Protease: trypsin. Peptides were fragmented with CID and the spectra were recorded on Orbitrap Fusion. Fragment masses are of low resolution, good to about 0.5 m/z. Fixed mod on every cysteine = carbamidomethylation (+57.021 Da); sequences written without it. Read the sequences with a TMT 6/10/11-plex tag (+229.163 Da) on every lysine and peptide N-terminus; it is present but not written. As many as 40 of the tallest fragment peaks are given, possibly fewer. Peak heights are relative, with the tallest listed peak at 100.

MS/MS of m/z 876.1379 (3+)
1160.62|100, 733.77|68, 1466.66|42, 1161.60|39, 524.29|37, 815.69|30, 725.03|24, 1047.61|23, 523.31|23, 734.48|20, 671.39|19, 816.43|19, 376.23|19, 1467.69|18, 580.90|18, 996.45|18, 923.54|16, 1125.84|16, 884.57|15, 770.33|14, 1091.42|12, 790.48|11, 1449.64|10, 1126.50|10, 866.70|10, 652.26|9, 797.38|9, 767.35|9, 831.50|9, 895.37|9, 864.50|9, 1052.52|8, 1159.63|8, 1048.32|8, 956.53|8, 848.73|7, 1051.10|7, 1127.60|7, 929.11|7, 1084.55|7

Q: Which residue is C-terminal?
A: K, that is, lysine.

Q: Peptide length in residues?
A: Residue count: 18.

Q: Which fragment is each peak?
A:
y1+	376.23
y2+	523.31
y3+	652.26
y4+	767.35
y5+	895.37
y6+	996.45
y10+	1466.66
y10++	733.77
y11++	790.48
y13++	929.11
y16++	1091.42
b4+	671.39
b5+	770.33
b6+	884.57
b7+	1047.61
b7++	524.29
b8+	1160.62
b8++	580.90
b12++	815.69
b13++	866.70
b16++	1052.52
b17++	1125.84
y10-NH3+	1449.64
y10-H2O++	725.03
b8+ 13C	1161.60
y10+ 13C	1467.69

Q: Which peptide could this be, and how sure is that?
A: TNLIVNYLPQNMTQDEFK [99%]

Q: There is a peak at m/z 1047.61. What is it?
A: The peak at m/z 1047.61 belongs to b7+, i.e. the first 7 residues (TNLIVNY), charge 1+.

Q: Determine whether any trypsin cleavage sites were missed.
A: No, none.

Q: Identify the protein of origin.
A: ELAV-like protein 3 (ELAVL3, Q14576), residues 39 to 56.

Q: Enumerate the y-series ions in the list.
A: y1, y2, y3, y4, y5, y6, y10, y11, y13 and y16.